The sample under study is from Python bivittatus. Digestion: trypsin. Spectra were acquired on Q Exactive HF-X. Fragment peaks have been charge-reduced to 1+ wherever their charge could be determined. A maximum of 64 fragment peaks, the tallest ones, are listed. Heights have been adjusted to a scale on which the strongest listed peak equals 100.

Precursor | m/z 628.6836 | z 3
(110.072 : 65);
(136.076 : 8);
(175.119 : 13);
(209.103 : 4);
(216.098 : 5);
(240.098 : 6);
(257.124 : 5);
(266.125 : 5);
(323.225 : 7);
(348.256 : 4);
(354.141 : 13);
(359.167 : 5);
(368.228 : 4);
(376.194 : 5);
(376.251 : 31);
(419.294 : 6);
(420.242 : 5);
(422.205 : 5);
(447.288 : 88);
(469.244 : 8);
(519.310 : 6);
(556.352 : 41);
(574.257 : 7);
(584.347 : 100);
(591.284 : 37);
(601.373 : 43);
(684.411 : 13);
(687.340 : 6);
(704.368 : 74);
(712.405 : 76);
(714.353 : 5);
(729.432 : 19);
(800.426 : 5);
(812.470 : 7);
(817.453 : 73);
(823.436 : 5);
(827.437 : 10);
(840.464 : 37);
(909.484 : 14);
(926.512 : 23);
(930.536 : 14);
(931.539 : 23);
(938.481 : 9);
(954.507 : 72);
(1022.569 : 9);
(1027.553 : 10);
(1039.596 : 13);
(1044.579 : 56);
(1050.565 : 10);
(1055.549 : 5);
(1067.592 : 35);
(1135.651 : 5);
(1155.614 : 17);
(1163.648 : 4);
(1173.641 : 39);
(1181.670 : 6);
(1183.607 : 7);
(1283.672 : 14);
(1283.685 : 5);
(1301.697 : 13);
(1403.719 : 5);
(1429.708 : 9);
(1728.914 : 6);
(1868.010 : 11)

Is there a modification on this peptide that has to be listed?
Reportable modification: yes; a TMTpro tag on the N-terminus.

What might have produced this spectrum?
1. (tmtpro)-AAHQQNLLLNTNSR (prob. 0.99)

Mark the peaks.
b3 584.35; b2 447.29; b4 712.41; y6 704.37; y7 817.45; b6 954.51; imm(H) 110.07; y9 1044.58; a3 556.35; y5 591.28; b5 840.46; b7 1067.59; b1 376.25; a6 926.51; y10-NH3 1155.61; y8 930.54; y11-NH3 1283.67; y1 175.12; a4 684.41; a7 1039.60; b7-NH3 1050.57; y9-NH3 1027.55; b6-NH3++ 469.24; a5 812.47; y5-NH3 574.26; a2 419.29; y6-NH3 687.34; y3 376.19; y7-NH3 800.43; b5-NH3 823.44; internal NT 216.10; internal HQ 266.13; internal QQ 257.12; y3-NH3 359.17; b8-NH3 1163.65; internal AH 209.10; a1 348.26

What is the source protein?
5-phosphohydroxy-L-lysine phospho-lyase (LOC103068075, A0A9F3QSN5), residues 70 to 83.

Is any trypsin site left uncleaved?
None present.

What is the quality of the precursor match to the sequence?
Using the theoretical m/z of 628.6839, one obtains an error of -0.4 ppm.